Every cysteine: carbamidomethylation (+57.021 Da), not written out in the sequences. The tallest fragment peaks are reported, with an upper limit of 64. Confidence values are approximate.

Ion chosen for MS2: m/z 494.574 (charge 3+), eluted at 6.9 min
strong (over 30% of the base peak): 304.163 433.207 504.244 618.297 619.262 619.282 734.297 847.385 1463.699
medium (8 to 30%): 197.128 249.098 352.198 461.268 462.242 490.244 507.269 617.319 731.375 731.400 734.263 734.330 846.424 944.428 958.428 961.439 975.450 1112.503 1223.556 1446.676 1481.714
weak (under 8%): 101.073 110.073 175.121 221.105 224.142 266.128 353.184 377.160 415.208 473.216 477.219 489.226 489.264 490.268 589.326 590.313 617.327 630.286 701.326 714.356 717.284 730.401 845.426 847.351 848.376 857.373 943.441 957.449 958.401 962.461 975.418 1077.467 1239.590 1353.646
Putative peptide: QLQHQLDDAEER, confident, 99%
Mods: none
Chemical formula: C60H96N20O24
Calculated mass: 1480.6906 Da
Matched intensity: 49%
Bond coverage: 9 of 11
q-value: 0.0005
Observed mass: 1480.700 Da
Stretches of unproven order: L2-Q3
Peak annotations:
  101.073 a1
  110.073 Imm-H
  175.121 y1
  224.142 b2-H2O
  266.128 QH internal
  304.163 y2
  352.198 b3-H2O
  353.184 b3-NH3
  433.207 y3
  489.264 b4-H2O
  490.244 b4-NH3
  504.244 y4
  507.269 b4
  617.319 b5-H2O
  618.297 b5-NH3
  730.401 b6-H2O
  734.297 y6
  845.426 b7-H2O
  846.424 b7-NH3
  847.385 y7
  961.439 b8-NH3
  975.450 y8
  1112.503 y9
  1353.646 y11
  1481.714 p

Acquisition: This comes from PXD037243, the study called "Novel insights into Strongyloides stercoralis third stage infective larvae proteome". Organism(s): Strongyloides stercoralis. 10,000 iL3 lysed in RapiGest/TEAB with sonication; reduced (TCEP), alkylated (iodoacetamide), trypsin-digested, C18 cleanup. Micro-LC (Halo C18) and nano-LC (PepMap C18) with TripleTOF 5600+ DDA; searched with ProteinPilot/Mascot against S. stercoralis UniProt. Sample details: material: infective third-stage larvae (iL3); time: 3 days agar plate culture; extract: RapiGest SF in TEAB lysate, tryptic digest. Protein cleavage by trypsin. Which instrument? TripleTOF 5600.